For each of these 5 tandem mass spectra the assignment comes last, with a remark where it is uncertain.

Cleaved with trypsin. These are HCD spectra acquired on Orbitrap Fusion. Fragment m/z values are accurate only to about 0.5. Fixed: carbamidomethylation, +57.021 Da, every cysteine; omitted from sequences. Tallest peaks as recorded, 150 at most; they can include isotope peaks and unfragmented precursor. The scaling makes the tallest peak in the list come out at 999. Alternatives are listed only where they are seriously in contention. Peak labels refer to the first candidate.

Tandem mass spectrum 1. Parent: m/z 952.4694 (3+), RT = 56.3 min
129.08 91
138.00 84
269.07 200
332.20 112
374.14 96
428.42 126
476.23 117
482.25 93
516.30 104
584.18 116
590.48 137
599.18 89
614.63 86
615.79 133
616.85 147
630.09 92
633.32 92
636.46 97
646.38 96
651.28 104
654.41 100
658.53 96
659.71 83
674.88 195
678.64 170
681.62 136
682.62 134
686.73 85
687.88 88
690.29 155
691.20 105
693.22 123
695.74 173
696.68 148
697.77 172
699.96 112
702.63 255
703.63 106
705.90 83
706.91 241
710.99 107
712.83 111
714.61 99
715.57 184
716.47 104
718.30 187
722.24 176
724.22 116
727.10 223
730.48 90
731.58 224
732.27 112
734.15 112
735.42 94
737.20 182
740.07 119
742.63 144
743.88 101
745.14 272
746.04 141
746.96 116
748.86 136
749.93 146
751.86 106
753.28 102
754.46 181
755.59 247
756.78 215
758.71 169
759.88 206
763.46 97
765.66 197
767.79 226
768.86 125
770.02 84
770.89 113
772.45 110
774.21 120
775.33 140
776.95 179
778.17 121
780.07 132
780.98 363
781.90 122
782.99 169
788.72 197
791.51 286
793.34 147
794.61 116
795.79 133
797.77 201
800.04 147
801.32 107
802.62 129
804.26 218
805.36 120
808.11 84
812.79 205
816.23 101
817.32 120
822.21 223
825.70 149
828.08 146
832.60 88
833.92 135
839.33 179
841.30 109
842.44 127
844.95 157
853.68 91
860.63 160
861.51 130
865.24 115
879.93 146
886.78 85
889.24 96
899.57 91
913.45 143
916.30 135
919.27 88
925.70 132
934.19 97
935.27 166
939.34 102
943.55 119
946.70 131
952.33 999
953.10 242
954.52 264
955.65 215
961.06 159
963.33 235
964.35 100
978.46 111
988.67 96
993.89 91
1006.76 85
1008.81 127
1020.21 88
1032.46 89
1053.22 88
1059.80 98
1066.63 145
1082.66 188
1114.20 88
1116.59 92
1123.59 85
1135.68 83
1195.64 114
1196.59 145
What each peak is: y_4 (374.14) | y_7 (633.32) | y_8 (690.29) | y_9 (791.51) | y_10 (954.52) | y_11 (1082.66) | y_12 (1195.64) | y_20++ (946.70) | b_10 (963.33) | b_10++ (482.25) | b_17++ (780.98) | y_1-H2O (129.08) | b_7-NH3 (646.38) | b_10 isotope (964.35)
Proposed sequence: GHGQPVSN[Deamidated]ANPASGDVAVLQYTGGTTGVAK at M+1
Probability correct: 40%
Other contenders: GHGQPVSNAN[Deamidated]PASGDVAVLQYTGGTTGVAK at M+1 (25%); GHGQ[Deamidated]PVSNANPASGDVAVLQYTGGTTGVAK at M+1 (10%)
Precursor neutral mass: 2854.386 Da (M+1 peak)

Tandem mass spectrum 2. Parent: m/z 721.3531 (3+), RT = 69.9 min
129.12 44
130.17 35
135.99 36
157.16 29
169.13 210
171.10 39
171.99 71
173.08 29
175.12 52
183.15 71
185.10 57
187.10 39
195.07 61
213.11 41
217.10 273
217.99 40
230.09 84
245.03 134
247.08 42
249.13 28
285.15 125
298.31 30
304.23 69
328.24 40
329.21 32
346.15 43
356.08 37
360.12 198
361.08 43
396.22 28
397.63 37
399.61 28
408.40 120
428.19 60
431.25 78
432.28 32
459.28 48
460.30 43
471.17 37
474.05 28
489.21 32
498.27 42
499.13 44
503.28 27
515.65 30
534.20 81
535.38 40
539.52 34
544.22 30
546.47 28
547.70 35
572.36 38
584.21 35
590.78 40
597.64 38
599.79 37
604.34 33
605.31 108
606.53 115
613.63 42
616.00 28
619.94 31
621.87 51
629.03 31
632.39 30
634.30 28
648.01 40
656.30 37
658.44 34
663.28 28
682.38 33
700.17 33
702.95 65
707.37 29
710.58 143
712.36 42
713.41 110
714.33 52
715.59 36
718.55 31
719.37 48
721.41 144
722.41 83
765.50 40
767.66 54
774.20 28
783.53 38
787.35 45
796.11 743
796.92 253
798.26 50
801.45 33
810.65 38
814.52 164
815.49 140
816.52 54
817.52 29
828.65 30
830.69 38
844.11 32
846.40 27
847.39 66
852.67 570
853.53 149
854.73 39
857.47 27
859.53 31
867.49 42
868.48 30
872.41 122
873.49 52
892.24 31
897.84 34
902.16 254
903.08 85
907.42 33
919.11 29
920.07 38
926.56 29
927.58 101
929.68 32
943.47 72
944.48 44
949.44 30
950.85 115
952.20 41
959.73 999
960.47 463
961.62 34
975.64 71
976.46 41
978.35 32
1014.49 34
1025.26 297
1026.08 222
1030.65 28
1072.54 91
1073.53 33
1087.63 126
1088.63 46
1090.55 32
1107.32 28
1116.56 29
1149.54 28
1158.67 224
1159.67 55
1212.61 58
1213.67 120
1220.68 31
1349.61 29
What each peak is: y_1 (175.12) | y_2 (304.23) | y_4 (534.20) | y_7++ (408.40) | y_8 (872.41) | y_9 (943.47) | y_10 (1072.54) | y_13++ (710.58) | y_15++ (796.11) | y_16++ (852.67) | y_17++ (902.16) | y_18++ (959.73) | y_19++ (1025.26) | b_2 (245.03) | b_3 (360.12) | b_4 (459.28) | b_4++ (230.09) | b_5 (572.36) | b_10 (1090.55) | a_2 or y_3++ (217.10) | y_5 or y_11++ (605.31) | b_3 isotope (361.08) | y_8 isotope (873.49) | y_9 isotope (944.48) | y_10 isotope (1073.53)
Proposed sequence: IMDVLGNPIDEAGPIATEER + a sodium ion in place of a proton (+21.982 Da) (site open)
Probability correct: 90%
Precursor neutral mass: 2161.037 Da

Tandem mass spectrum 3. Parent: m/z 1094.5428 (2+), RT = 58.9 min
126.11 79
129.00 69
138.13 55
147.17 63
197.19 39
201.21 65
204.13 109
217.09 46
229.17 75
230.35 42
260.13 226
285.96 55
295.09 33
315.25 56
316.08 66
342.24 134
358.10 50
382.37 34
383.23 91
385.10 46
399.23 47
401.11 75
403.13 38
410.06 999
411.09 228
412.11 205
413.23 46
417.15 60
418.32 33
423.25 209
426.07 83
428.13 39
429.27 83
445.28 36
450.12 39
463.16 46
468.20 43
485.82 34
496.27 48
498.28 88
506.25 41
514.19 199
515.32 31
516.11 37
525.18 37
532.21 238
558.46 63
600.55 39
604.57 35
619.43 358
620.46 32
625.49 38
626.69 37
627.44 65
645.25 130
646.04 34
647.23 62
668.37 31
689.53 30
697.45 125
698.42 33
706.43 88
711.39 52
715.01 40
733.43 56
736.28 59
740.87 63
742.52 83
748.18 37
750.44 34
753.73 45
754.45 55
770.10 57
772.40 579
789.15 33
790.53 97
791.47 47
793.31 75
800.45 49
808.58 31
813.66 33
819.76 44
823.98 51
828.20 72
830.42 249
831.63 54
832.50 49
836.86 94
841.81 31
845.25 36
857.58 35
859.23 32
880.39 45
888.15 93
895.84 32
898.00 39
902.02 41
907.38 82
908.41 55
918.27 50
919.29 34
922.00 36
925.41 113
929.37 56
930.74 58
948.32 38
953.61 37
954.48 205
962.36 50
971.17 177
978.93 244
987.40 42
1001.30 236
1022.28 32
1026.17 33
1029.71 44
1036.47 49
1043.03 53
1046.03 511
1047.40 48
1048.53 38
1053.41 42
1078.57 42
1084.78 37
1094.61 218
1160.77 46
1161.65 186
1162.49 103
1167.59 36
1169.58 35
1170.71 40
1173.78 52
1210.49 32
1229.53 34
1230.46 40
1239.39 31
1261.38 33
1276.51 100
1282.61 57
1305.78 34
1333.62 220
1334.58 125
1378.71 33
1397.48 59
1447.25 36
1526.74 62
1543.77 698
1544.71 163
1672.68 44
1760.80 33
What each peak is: nothing assigned
Proposed sequence: unassigned
Precursor neutral mass: 2187.071 Da

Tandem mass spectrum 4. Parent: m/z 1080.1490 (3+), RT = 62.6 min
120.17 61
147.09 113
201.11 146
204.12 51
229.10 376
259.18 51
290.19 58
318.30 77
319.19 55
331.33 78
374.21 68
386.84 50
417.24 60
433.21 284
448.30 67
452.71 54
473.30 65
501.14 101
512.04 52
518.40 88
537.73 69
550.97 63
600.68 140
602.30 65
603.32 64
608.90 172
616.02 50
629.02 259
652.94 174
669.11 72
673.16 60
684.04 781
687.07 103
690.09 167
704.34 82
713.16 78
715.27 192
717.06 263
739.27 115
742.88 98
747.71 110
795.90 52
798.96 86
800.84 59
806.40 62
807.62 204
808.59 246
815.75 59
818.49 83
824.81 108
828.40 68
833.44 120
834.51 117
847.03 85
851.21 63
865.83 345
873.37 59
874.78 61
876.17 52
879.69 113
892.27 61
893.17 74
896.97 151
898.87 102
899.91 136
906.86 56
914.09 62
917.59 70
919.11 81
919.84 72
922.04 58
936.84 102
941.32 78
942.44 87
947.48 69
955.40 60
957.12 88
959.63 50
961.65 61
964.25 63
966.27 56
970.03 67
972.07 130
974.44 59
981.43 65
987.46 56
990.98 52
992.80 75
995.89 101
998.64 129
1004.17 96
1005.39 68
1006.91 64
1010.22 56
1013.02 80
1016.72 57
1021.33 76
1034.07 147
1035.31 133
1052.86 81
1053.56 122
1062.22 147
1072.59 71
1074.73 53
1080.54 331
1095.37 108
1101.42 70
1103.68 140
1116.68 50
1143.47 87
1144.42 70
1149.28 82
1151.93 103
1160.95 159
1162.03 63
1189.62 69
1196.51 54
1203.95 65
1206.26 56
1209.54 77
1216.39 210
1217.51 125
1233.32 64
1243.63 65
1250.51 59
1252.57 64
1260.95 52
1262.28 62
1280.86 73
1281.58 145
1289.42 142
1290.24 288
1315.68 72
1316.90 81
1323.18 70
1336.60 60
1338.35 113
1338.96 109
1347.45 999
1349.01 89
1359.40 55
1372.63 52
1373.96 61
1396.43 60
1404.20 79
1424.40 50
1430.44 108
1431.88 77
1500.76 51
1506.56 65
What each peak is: y_1 (147.09) | y_3 (374.21) | y_4 (473.30) | y_5 (602.30) | y_6 (739.27) | y_8 (941.32) | y_9 (1101.42) | y_10 (1216.39) | y_10++ (608.90) | y_11 (1315.68) | y_12 (1372.63) | y_13++ (715.27) | y_14 (1500.76) | y_15++ (808.59) | y_16++ (865.83) | y_18++ (995.89) | y_19++ (1053.56) | y_21++ (1160.95) | y_25++ (1290.24) | y_26++ (1347.45) | b_2 (229.10) | b_4 (433.21) | b_23++ (1149.28) | a_2 (201.11) | y_10 isotope (1217.51)
Proposed sequence: VEFGLNGGGSNTDFIDN[Deamidated]AGGVDCSDHEVNIK
Probability correct: 40%
Other contenders: VEFGLN[Deamidated]GGGSNTDFIDNAGGVDCSDHEVNIK (25%); VEFGLNGGGSN[Deamidated]TDFIDNAGGVDCSDHEVNIK (5%)
Precursor neutral mass: 3237.425 Da

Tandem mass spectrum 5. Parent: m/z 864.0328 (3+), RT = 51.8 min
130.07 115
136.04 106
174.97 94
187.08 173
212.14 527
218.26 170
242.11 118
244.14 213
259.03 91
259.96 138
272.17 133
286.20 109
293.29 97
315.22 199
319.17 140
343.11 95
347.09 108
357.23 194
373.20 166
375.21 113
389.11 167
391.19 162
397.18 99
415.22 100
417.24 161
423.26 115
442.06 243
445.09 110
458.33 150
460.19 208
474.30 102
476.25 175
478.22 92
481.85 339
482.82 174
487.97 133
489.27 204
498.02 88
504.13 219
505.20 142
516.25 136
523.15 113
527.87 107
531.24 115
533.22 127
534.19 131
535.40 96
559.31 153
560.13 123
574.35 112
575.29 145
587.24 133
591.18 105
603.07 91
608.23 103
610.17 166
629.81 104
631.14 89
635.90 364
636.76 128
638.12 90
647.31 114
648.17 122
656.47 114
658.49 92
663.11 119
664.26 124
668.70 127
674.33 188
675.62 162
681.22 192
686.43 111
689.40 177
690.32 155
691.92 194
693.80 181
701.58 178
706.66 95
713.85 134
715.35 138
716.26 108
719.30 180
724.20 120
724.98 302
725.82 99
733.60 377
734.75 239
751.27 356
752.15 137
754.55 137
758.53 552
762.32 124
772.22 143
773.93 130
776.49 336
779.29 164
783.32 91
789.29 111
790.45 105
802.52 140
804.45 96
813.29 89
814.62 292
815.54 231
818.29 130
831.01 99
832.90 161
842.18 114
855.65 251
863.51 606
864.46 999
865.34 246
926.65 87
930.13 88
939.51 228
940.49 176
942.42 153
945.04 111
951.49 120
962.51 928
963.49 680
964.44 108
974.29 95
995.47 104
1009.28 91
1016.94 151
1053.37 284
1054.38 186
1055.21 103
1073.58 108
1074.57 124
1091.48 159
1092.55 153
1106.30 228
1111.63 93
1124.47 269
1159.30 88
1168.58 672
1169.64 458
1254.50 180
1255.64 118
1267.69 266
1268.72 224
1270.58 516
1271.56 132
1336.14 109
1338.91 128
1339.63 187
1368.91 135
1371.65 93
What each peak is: y_2 (244.14) | y_3 (315.22) | y_6 (664.26) | y_7 (751.27) | y_9++ (481.85) | y_10 (1091.48) | y_11 (1254.50) | y_13++ (733.60) | y_15++ (804.45) | y_16++ (832.90) | b_3 (259.96) | b_4 (391.19) | b_12 (1053.37) | b_13 (1124.47) | b_17++ (814.62) | y_9 or y_19++ (962.51) | immonium Y (136.04) | y_7 isotope (752.15) | b_12 isotope (1054.38) | y_11 isotope (1255.64)
Proposed sequence: DGSMAFGSN[Deamidated]GGAAPNYEPNSYADAPK at M+1
Probability correct: 90%
Share of listed intensity explained: 18% | Precursor neutral mass: 2589.077 Da (M+1 peak)